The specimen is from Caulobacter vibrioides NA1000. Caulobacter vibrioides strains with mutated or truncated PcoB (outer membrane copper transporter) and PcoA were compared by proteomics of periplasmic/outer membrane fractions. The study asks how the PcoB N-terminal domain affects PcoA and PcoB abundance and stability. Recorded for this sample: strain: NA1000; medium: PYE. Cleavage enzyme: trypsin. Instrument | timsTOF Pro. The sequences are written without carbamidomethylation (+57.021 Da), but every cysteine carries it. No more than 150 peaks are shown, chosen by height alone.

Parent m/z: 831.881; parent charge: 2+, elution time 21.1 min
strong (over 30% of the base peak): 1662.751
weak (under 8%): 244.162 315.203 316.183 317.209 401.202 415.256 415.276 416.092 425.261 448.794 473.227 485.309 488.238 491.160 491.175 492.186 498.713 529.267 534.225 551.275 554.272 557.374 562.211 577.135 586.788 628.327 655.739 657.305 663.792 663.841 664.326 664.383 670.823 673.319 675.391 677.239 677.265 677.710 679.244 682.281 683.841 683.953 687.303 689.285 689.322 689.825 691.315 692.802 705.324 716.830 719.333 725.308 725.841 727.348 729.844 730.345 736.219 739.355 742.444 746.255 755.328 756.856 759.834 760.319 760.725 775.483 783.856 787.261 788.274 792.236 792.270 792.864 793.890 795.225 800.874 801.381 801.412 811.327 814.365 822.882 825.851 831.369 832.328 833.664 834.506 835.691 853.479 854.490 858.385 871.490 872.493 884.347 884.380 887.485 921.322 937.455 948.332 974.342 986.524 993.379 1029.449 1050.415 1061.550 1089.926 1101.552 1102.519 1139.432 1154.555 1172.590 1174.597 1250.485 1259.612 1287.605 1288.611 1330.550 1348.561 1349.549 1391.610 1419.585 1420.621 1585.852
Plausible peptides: {"PDYDADDEKEAVAPK": "99%"}
Intensity explained: 67%; From protein: TIGR02300 family protein (CCNA_03705, A0A0H3CDT2); Position in protein: 54-68; Species: Caulobacter vibrioides; Measured neutral mass: 1661.747 Da; Cleavage: one end was not made by the enzyme; Residues the ladder does not order: P1-D2, K9-E10, A11-V12, P14-K15
Interpreted peaks: 244.16 y2 | 315.20 y3 | 485.31 y5 | 742.44 y7 | 871.49 y8 | 986.52 y9 | 1101.55 y10 | 551.28 y10^2 | 1172.59 y11 | 586.79 y11^2 | 1287.61 y12 | 725.84 y13^2 | 491.18 b4 | 562.21 b5 | 677.24 b6 | 792.27 b7 | 921.32 b8 | 1348.56 b12 | 1419.59 b13 | 853.48 y8-18 | 1154.56 y11-18 | 716.83 y13-18^2 | 1330.55 b12-18 | 822.88 precursor-18^2 | 1662.75 precursor | 872.49 y8 13C | 1288.61 y12 13C